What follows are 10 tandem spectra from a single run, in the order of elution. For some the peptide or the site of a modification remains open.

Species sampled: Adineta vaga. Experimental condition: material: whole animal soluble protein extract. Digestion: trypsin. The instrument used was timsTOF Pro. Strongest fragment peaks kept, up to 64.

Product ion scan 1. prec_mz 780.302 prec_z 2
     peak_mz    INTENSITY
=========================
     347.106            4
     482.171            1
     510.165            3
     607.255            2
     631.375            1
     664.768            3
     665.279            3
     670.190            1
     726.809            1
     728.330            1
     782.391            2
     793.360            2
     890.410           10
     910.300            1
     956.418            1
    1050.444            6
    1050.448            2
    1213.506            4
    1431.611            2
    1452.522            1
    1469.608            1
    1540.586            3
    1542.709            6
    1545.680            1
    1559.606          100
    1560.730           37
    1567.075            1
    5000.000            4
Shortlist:
#1 AC(+57.02)DYC(+57.02)PSKDQC(+57.02)R [90%]
Molecular formula: C60H94N20O23S3; Bond coverage: 5 of 11
Peak assignments: b3 347.106, a4 482.171, b4 510.165, y9++ 607.255, y10++ 664.768, b5 670.190, y6 793.360, y7 890.410, y8 1050.444, y9 1213.506, precursor 1559.606

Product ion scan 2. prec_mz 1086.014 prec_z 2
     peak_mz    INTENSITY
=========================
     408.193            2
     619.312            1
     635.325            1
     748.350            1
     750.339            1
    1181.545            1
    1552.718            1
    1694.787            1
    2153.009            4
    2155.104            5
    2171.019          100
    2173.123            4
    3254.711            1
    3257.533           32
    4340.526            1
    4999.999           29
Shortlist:
#1 ESFIAAEIESTKDDQVTC(+57.02)K [90%]
Molecular formula: C91H147N23O36S; Bond coverage: 7 of 18
Peak assignments: y3 408.193, b6 619.312, y5 635.325, b7 748.350, y6 750.339, y10 1181.545, y13 1552.718, y15 1694.787, precursor 2171.019

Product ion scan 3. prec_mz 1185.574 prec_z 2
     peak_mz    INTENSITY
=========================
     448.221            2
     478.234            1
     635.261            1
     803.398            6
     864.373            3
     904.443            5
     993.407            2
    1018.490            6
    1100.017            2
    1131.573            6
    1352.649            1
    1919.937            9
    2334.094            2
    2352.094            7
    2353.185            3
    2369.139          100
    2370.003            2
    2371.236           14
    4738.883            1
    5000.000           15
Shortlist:
#1 ATYDPSTQEFVLNTPDIEAMK [90%]
Molecular formula: C104H160N24O37S; Bond coverage: 9 of 20
Peak assignments: y4 478.234, b6 635.261, y7 803.398, b8 864.373, y8 904.443, b9 993.407, y9 1018.490, y10 1131.573, b12 1352.649, y17 1919.937

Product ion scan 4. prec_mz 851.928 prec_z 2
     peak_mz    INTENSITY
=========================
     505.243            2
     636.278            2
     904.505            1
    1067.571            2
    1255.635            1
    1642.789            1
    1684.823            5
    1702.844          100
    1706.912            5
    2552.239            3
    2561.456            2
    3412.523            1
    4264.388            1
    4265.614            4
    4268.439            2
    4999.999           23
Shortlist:
#1 RPFGVSFLYMGWDK [90%]
Molecular formula: C82H115N19O19S; Bond coverage: 4 of 13
Peak assignments: y4 505.243, y5 636.278, b8 904.505, b9 1067.571, b11 1255.635, precursor 1702.844

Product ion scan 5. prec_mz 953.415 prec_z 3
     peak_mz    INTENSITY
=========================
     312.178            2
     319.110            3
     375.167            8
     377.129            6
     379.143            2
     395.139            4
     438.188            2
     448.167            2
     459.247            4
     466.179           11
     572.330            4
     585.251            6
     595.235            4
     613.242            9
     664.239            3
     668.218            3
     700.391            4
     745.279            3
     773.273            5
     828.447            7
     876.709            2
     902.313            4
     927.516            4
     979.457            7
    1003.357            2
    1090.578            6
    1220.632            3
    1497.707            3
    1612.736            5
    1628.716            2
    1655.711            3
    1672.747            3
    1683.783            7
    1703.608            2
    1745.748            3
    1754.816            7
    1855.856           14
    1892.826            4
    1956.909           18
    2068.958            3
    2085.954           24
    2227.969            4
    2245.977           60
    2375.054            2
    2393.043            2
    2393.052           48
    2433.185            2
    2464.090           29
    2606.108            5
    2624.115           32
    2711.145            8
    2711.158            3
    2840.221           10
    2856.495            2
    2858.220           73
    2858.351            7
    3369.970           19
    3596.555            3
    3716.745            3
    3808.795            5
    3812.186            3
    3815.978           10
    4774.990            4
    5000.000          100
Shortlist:
#1 FSC(+57.02)AFC(+57.02)ETTAADDYEYVQQLFHR [99%]
Molecular formula: C126H176N32O41S2; Bond coverage: 19 of 22
Peak assignments: y2 312.178, SC(+57.02)A internal 319.110, b3-H2O 377.129, C(+57.02)AF internal 379.143, b3 395.139, b4-H2O 448.167, y3 459.247, b4 466.179, y4 572.330, a5 585.251, b5-H2O 595.235, b5 613.242, y5 700.391, a6 745.279, b6 773.273, y6 828.447, b7 902.313, y7 927.516, b8 1003.357, y8 1090.578, y11 1497.707, y12 1612.736, y13 1683.783, y14 1754.816, y15 1855.856, y16 1956.909, y17 2085.954, y18-H2O 2227.969, y18 2245.977, y19-H2O 2375.054, y19 2393.052, y20 2464.090, y21-H2O 2606.108, y21 2624.115, y22 2711.145, precursor 2858.220

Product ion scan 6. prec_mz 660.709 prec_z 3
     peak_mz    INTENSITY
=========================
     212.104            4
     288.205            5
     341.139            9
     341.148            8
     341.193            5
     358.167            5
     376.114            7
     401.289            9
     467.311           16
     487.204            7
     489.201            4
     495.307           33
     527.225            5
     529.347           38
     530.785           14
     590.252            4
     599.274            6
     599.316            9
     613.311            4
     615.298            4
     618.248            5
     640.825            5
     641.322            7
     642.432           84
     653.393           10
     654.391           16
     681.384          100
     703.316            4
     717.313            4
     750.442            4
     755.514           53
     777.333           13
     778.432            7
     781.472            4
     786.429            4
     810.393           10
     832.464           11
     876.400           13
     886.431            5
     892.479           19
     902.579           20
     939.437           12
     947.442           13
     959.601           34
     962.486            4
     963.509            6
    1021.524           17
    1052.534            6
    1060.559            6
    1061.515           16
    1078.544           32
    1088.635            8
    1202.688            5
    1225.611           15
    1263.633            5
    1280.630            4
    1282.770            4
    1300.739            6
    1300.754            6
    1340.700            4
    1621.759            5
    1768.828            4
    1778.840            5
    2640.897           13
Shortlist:
#1 RPQIWPNEGFLLQLIR [99%]
Molecular formula: C93H146N26O22; Bond coverage: 11 of 15
Peak assignments: PN internal 212.104, y2 288.205, PNE internal 341.148, b5++ 341.193, y3 401.289, a4 467.311, b4 495.307, WPNE internal 527.225, y4 529.347, b10++ 613.311, y5 642.432, a5 653.393, b5 681.384, a6 750.442, y6 755.514, b6 778.432, b7 892.479, y7 902.579, y8 959.601, b8 1021.524, b9-NH3 1061.515, b9 1078.544, y9 1088.635, y10 1202.688, b10 1225.611

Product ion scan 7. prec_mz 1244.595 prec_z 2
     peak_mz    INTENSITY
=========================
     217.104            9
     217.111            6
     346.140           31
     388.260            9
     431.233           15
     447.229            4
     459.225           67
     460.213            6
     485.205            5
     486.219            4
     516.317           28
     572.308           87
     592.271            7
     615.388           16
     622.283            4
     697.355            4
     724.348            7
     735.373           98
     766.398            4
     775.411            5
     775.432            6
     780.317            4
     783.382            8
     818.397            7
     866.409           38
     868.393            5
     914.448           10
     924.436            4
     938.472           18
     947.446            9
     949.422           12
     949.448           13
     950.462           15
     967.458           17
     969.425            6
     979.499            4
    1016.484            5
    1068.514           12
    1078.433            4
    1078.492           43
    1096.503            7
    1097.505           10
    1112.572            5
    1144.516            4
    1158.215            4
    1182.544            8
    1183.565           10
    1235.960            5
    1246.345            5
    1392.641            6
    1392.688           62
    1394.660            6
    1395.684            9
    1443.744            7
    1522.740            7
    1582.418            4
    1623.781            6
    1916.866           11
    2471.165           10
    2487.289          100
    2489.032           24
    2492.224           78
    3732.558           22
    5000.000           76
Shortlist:
#1 GFEIIYMIEPIDEYC(+57.02)VQQLK [90%]
Molecular formula: C114H174N24O34S2; Bond coverage: 8 of 19
Peak assignments: y3 388.260, b4 447.229, y4 516.317, y5 615.388, y6 775.411, y7 938.472, y9 1182.544, y11 1392.688

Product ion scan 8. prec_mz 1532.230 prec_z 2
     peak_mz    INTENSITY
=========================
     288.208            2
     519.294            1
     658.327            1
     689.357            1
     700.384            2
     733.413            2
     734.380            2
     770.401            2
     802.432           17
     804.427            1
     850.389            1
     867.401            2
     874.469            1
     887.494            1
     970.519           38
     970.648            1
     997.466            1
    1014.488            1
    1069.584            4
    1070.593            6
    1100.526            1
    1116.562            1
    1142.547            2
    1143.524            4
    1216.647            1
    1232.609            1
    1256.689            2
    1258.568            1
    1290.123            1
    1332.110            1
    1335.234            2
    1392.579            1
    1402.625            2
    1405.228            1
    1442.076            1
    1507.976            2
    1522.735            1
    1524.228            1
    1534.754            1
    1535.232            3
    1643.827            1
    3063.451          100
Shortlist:
#1 IVTSSYTDFQDYTYYFVPAPWLC(+57.02)VK [90%]
Molecular formula: C147H203N29O41S; Bond coverage: 10 of 24
Peak assignments: y4 519.294, b7-H2O 734.380, y6 802.432, b8 867.401, y8 970.519, b9 1014.488, y9 1069.584, b10 1142.547, y10 1216.647, y21++ 1332.110, b12-H2O 1402.625, y13 1643.827, precursor 3063.451

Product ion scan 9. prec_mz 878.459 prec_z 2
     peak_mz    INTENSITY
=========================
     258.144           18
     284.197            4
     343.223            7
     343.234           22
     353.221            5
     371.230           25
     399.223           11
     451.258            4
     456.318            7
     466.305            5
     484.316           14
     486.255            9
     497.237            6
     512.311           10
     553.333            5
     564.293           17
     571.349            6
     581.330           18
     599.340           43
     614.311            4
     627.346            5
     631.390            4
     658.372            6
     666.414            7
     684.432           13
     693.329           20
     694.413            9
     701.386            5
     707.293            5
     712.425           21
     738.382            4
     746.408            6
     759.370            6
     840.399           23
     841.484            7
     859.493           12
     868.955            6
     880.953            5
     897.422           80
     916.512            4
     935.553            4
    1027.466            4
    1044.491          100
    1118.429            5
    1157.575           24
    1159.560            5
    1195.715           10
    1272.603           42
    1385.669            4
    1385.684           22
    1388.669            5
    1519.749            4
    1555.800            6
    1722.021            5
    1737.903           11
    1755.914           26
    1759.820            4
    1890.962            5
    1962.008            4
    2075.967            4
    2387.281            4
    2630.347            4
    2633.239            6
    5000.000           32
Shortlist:
#1 SLGILDIFGFENFQR [99%]
Molecular formula: C82H122N20O23; Bond coverage: 10 of 14
Peak assignments: b3 258.144, LGI internal 284.197, a4 343.234, b4-H2O 353.221, b4 371.230, GILD internal 399.223, a5 456.318, b5-H2O 466.305, b5 484.316, y4 564.293, a6 571.349, b6-H2O 581.330, b6 599.340, a7 684.432, y5 693.329, b7-H2O 694.413, b7 712.425, y6 840.399, b8-H2O 841.484, b8 859.493, y7 897.422, b9 916.512, y8-NH3 1027.466, y8 1044.491, y9 1157.575, y10 1272.603, y11 1385.684, y13 1555.800, precursor 1755.914

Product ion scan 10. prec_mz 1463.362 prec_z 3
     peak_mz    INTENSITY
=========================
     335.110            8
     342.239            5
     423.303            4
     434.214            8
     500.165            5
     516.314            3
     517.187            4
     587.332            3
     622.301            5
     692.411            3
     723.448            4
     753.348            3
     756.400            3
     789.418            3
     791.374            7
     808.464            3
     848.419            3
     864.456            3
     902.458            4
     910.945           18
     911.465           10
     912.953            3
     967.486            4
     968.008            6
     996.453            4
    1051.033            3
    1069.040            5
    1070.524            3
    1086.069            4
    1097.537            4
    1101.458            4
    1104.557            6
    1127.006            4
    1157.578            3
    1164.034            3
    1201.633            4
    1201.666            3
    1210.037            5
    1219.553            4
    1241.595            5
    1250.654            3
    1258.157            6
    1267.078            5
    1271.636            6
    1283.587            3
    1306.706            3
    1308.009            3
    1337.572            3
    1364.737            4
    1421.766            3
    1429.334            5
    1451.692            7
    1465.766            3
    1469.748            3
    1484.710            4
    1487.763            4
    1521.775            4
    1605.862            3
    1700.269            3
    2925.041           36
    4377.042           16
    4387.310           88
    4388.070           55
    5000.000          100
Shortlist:
#1 DSNEASWTQVLDILEFMSDATTIPILVDADTGFGNFNNAR [60%]
Peak assignments: b5-NH3 500.165, b5 517.187, y17++ 910.945, y18++ 967.486, y9 996.453, b10-NH3 1101.458, y12 1283.587, y28++ 1521.775, precursor 4388.070